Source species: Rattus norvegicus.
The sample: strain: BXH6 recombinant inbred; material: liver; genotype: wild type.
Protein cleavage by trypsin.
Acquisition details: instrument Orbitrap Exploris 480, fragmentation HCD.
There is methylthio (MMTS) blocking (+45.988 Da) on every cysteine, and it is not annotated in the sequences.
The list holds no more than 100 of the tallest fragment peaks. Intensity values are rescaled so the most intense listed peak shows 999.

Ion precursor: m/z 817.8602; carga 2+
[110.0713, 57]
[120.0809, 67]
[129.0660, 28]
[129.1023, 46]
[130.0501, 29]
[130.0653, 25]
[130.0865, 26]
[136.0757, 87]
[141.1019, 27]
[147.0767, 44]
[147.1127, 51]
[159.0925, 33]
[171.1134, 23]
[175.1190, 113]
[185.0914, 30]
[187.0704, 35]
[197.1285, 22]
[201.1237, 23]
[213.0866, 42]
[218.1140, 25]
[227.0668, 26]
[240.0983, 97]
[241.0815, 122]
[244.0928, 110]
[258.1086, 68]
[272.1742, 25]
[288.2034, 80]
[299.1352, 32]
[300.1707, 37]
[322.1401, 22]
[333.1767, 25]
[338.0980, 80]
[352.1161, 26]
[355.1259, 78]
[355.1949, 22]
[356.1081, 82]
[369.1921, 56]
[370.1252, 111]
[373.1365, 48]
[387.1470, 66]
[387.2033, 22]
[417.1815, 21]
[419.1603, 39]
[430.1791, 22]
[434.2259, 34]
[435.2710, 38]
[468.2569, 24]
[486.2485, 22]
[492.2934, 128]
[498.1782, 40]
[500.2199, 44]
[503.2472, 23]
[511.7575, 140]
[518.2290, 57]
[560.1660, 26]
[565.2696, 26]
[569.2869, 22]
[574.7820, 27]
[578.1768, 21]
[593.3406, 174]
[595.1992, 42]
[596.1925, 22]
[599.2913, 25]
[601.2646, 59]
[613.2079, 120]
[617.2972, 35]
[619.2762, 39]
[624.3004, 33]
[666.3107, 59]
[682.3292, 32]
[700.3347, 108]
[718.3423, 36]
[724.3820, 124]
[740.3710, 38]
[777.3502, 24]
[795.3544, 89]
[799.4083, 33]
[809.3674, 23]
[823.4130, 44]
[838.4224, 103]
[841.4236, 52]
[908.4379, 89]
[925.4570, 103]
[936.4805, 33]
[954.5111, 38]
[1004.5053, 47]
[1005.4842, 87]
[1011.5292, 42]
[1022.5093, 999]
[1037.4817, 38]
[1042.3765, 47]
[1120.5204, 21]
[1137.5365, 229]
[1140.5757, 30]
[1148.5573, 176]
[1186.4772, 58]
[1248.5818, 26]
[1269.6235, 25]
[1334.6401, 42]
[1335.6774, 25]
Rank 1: [Gln->pyro-Glu]-QEEQDPSNMTGFLR (99%)
PTMs: cyclisation to pyroglutamate on the N-terminus
Calculated mass: 1633.7042 Da
Precursor mass error: +1.0 ppm
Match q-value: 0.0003
Residues whose order the peaks leave open: Q1-E2
Fragment assignments: 120.0809 [F immonium], 175.1190 [y1], 185.0914 [internal-PS], 213.0866 [a2], 240.0983 [internal-EQ-H2O], 241.0815 [b2], 244.0928 [internal-QD], 258.1086 [internal-EQ], 288.2034 [y2], 299.1352 [internal-PSN], 352.1161 [b3-H2O], 355.1259 [internal-EQD-H2O], 370.1252 [b3], 373.1365 [internal-EQD], 430.1791 [internal-PSNM], 435.2710 [y3], 492.2934 [y4], 498.1782 [b4], 503.2472 [y9-NH3^2], 511.7575 [y9^2], 593.3406 [y5], 595.1992 [b5-H2O], 613.2079 [b5], 624.3004 [y11-H2O^2], 724.3820 [y6], 838.4224 [y7], 908.4379 [y8-NH3], 925.4570 [y8], 1004.5053 [y9-H2O], 1005.4842 [y9-NH3], 1022.5093 [y9], 1042.3765 [b9], 1137.5365 [y10]